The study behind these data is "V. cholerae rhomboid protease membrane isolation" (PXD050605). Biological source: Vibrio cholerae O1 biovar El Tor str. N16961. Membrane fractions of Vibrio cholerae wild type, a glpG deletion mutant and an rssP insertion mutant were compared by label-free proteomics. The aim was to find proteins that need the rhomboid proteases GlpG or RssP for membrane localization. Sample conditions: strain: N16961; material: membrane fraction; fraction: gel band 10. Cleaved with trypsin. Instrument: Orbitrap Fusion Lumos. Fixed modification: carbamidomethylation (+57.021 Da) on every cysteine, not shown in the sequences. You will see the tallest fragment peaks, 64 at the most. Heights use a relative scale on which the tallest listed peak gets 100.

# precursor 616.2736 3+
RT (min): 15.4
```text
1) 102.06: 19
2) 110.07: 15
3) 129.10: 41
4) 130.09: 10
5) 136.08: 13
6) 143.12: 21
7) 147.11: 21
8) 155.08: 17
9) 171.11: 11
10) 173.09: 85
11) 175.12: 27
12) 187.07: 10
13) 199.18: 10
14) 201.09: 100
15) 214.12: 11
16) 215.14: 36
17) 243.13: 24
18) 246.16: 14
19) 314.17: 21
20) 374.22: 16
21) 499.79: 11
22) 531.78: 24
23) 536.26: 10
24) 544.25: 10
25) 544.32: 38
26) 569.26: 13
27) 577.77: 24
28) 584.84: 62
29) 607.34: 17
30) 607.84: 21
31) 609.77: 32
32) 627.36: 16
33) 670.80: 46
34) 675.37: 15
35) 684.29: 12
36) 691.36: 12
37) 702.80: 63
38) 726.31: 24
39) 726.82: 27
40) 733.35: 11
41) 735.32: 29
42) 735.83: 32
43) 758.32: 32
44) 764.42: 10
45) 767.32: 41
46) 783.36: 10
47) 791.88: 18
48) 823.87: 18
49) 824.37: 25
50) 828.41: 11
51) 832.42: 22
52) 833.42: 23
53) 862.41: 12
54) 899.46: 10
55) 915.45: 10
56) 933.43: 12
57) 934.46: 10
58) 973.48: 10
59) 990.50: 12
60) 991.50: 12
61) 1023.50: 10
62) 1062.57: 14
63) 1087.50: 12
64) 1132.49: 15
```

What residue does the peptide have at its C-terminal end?
Arginine, symbol R.

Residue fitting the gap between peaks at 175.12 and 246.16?
The separation is 71.04, consistent with alanine (A) at residue mass 71.04.

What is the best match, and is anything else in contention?
AEIEGEMGDSHM[Oxidation]GLQAR - firm, 99%

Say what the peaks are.
102.06 immonium E | 110.07 immonium H | 173.09 a2 | 175.12 y1 | 201.09 b2 | 246.16 y2 | 314.17 b3 | 374.22 y3 | 544.25 y10^2 | 544.32 y5 | 577.77 y11-CH4SO^2 | 609.77 y11^2 | 627.36 y6-CH4SO | 670.80 y13-CH4SO^2 | 691.36 y6 | 702.80 y13^2 | 735.32 y14-CH4SO^2 | 735.83 y14-CH4SO^2 isotope | 758.32 y14-H2O^2 | 767.32 y14^2 | 823.87 y15^2 | 824.37 y15^2 isotope | 828.41 y7 | 915.45 y8 | 1023.50 y10-CH4SO | 1087.50 y10